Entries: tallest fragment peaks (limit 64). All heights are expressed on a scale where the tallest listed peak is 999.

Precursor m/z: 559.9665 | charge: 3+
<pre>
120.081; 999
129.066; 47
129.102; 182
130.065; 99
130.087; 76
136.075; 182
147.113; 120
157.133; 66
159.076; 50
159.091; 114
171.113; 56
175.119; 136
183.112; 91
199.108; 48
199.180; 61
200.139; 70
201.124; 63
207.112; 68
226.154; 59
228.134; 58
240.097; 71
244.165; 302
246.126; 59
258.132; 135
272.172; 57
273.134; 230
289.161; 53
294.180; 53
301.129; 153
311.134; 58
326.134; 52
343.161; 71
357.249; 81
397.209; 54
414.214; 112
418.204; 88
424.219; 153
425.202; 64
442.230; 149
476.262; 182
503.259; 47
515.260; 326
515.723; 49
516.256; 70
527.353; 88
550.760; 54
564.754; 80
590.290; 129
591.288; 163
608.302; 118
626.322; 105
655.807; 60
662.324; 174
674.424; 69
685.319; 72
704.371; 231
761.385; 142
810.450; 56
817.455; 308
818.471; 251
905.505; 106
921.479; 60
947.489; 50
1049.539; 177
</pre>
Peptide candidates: {"QVDVPSFSGSFGILPK": 0.99}
Matched intensity: 41%
Bonds covered: 11 of 15
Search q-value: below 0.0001
Precursor neutral mass: 1676.878 Da
Order not fixed by the main ion series: Q1-V2, P5-S6, G9-S10, G12-I13
Peak assignments: imm F (120.081), y2 (244.165), y8 (818.471), y1-H2O (129.102), b4-H2O (424.219), b4 (442.230), y1 (147.113), b6-H2O (608.302), y9 (905.505), b6 (626.322), y5 (527.353), y3 (357.249), y1-NH3 (130.087), b3 (343.161), a2 (200.139), y6 (674.424), b4-NH3 (425.202), y2-H2O (226.154), b2 (228.134), b3-NH3 (326.134)

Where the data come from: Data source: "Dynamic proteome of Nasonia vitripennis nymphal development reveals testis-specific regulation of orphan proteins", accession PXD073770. Organism of origin: Nasonia vitripennis. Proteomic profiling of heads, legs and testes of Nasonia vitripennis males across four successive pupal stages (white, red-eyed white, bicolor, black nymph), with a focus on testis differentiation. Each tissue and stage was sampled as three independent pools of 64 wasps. Tissues crushed in liquid nitrogen, lysed in PBS with 0.1% SDS and protease inhibitors; 15 µg short-run SDS-PAGE, single band in-gel reduced, alkylated, trypsin-digested; label-free nanoLC-MS/MS on Q Exactive HF. Protease: trypsin. Recorded on Q Exactive HF.